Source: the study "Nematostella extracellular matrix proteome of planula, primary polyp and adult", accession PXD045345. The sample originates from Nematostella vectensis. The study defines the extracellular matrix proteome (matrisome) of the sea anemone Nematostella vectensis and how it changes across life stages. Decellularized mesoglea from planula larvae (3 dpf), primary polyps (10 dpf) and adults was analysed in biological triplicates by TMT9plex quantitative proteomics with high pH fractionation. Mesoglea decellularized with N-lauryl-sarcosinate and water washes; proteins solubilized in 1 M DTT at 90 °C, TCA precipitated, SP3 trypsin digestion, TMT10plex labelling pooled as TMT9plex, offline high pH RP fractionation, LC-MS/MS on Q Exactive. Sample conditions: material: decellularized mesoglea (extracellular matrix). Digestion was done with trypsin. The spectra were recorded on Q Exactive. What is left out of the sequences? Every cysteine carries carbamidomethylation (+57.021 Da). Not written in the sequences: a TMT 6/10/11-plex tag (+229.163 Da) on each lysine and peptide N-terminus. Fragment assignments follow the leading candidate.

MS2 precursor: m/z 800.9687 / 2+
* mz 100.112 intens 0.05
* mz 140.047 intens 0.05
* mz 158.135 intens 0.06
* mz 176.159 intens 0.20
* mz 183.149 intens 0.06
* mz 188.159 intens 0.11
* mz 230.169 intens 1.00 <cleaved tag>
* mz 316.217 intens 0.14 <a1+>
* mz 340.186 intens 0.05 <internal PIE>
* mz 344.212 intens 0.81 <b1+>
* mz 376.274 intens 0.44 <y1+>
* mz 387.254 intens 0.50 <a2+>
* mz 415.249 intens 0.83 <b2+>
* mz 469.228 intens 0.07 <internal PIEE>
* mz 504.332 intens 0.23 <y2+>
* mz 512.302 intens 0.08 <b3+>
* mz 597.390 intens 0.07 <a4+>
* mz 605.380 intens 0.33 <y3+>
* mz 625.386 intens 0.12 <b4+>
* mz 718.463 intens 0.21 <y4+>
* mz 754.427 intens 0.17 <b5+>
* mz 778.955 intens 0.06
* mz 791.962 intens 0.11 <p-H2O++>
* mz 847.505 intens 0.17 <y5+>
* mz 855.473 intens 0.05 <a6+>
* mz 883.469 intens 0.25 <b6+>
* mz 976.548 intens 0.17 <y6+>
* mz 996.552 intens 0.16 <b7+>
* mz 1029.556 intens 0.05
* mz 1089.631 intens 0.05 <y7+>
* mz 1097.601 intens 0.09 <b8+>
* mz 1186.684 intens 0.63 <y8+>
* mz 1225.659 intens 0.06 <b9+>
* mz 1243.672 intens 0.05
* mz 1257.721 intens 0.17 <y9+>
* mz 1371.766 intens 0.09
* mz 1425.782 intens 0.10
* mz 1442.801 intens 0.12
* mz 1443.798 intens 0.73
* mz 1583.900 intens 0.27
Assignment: NAPIEELTQK (prob. 99%)
Modifications: only the fixed ones; Chemical formula: C65[13C]8H123N15[15N]2O22; Calculated mass: 1599.9238 Da; Mass error: -0.6 ppm; Intensity explained: 78%; Backbone bonds with an ion: 9 of 9; Protein match: Phosphotriesterase-related protein (v1g177083, A7RFA1); Taxon: Nematostella vectensis; Measured neutral mass: 1599.923 Da; Residues whose order the peaks leave open: none